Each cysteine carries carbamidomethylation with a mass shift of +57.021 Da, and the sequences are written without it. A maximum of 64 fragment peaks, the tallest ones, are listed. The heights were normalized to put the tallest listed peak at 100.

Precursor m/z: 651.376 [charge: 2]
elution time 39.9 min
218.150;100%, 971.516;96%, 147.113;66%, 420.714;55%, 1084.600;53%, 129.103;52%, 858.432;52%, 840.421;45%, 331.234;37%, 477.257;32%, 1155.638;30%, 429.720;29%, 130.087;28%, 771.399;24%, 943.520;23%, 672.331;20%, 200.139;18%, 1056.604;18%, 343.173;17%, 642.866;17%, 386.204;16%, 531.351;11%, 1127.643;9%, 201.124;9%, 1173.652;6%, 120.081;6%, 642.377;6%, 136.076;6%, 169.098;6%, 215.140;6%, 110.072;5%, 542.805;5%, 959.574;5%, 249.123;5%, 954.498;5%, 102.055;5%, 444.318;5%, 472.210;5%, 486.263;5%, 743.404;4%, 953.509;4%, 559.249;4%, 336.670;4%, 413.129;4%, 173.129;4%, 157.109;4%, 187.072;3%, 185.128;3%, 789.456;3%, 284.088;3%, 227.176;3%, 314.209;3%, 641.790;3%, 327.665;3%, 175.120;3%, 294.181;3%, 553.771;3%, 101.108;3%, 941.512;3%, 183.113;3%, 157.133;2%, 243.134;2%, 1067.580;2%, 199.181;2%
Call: RADESLVSIIAK
ID confidence: secure
Modified residues: none | Molecular formula: C56H100N16O19 | Theoretical neutral mass: 1300.7351 Da | Intensity explained: 93% | Cleavages seen: 9 of 11
Peak labels: 218.150 -> y2, 971.516 -> b9, 147.113 -> y1, 420.714 -> b8-H2O^2+, 1084.600 -> b10, 129.103 -> y1-H2O, 858.432 -> b8, 840.421 -> b8-H2O, 331.234 -> y3, 477.257 -> b9-H2O^2+, 1155.638 -> b11, 429.720 -> b8^2+, 130.087 -> y1-NH3, 771.399 -> b7, 943.520 -> a9, 672.331 -> b6, 200.139 -> y2-H2O, 1056.604 -> y10-H2O, 343.173 -> b3, 642.866 -> p-NH3^2+, 386.204 -> b7^2+, 531.351 -> y5, 1127.643 -> a11, 201.124 -> y2-NH3, 642.377 -> p-H2O^2+, 542.805 -> b10^2+, 959.574 -> y9, 954.498 -> b9-NH3, 102.055 -> imm(E), 444.318 -> y4, 472.210 -> b4, 486.263 -> b9^2+, 743.404 -> a7, 953.509 -> b9-H2O, 559.249 -> b5, 336.670 -> b6^2+, 187.072 -> int(AD), 185.128 -> int(IA), 227.176 -> int(II), 314.209 -> y3-NH3, 327.665 -> b6-H2O^2+, 101.108 -> imm(K), 157.133 -> int(IA-CO), 1067.580 -> b10-NH3, 199.181 -> int(II-CO)

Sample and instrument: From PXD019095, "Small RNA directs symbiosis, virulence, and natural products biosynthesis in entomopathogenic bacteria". Species: Photorhabdus laumondii. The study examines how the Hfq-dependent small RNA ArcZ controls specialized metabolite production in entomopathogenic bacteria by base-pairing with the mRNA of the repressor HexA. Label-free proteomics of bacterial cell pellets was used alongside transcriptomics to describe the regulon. Cleaved with trypsin. The mass spectrometer was Q Exactive.